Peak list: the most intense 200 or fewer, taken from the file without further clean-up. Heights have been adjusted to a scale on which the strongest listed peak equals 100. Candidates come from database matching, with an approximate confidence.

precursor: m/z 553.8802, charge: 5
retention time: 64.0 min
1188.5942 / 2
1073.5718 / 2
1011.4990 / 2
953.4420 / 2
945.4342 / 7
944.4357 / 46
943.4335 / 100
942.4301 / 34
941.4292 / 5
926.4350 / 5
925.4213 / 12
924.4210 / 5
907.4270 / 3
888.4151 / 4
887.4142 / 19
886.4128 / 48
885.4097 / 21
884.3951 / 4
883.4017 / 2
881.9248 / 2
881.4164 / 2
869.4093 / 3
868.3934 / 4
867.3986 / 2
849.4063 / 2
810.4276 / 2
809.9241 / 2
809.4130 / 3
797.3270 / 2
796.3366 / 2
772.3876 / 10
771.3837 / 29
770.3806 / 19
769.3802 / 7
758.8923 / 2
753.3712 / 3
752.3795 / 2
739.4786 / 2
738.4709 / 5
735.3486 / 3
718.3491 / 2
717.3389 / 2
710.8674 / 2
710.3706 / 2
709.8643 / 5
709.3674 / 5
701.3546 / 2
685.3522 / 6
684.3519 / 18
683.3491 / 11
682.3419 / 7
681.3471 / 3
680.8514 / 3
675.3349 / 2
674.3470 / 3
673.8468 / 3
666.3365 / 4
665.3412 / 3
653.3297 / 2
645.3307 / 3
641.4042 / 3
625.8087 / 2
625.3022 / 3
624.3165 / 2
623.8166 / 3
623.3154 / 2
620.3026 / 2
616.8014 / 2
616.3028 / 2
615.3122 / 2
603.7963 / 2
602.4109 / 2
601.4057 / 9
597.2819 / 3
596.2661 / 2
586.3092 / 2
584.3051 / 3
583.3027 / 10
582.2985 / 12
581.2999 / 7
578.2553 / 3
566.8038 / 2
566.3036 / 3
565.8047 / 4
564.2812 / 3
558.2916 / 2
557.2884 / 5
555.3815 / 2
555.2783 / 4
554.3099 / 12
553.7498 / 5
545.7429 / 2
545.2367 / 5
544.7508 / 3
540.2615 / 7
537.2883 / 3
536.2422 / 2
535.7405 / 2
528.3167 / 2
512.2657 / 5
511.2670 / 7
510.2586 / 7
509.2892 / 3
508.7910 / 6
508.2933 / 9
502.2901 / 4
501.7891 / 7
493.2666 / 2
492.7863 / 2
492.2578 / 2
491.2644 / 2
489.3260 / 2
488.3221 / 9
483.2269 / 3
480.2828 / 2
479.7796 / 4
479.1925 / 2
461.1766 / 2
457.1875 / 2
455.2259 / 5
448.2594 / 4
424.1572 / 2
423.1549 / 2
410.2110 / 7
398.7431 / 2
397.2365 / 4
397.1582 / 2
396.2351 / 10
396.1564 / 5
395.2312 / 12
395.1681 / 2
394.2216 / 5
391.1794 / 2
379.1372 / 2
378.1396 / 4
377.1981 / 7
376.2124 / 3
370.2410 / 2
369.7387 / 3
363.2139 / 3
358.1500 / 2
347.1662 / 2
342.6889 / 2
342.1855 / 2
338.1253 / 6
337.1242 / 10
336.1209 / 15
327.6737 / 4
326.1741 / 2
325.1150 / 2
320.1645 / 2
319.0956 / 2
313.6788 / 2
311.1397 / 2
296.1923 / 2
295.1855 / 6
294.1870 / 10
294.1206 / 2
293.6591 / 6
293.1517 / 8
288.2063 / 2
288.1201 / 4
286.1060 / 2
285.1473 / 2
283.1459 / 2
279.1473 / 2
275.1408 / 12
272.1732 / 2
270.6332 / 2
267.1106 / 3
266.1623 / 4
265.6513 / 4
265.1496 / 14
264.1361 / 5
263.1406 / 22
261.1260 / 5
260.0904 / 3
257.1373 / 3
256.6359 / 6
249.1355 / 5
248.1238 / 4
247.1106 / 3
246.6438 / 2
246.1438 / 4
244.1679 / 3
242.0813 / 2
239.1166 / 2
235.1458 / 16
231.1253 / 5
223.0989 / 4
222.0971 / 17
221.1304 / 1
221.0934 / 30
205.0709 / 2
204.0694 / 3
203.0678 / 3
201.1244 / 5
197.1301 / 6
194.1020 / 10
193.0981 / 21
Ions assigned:
y2	288.2063
y4	488.3221
y5	601.4057
y6	738.4709
y6++	369.7387
y8++	479.7796
y9++	565.8047
y10++	623.3154
y11++	673.8468
y12++	709.3674
y13++	758.8923
y14++	809.4130
b2	266.1623
b3	394.2216
b4	557.2884
b4++	279.1473
b5++	327.6737
b8	1011.4990
b10++	625.3022
y11-NH3++	665.3412
b2-NH3	249.1355
b3-H2O	376.2124
b3-NH3	377.1981
b4-NH3	540.2615
b4-NH3++	270.6332
b10-H2O++	616.3028
b10-NH3++	616.8014
b11-NH3++	666.3365
b12-H2O++	701.3546
b13-NH3++	752.3795
b16-NH3++	924.4210
y6++ M+1	370.2410
y8++ M+1	480.2828
y4 M+1	489.3260
b4 M+1	558.2916
y9++ M+1	566.3036
y9++ M+2	566.8038
y5 M+1	602.4109
y10++ M+1	623.8166
y10++ M+2	624.3165
b10++ M+1	625.8087
y11++ M+1	674.3470
y12++ M+1	709.8643
y12++ M+2	710.3706
y12++ M+3	710.8674
y6 M+1	739.4786
Candidate: KHQYPVEEHTVATDD(+57.02)GYHLTVLR (20%); else KHQYPVEEHTVATD(+57.02)DGYHLTVLR (5%); else KHQYPVEEHTVATDDGYH(+57.02)LTVLR (5%)
The doubt is over which residue is modified.

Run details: In terms of species, the sample is from Bombyx mori. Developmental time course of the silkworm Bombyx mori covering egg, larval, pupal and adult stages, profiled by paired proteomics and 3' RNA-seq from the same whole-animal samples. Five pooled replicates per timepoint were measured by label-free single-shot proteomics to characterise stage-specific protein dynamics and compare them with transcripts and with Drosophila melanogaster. Recorded for this sample: material: whole animal; time: egg, freshly laid (white); stage: egg. Digested with trypsin. Spectra were recorded on Orbitrap Exploris 480 using HCD fragmentation.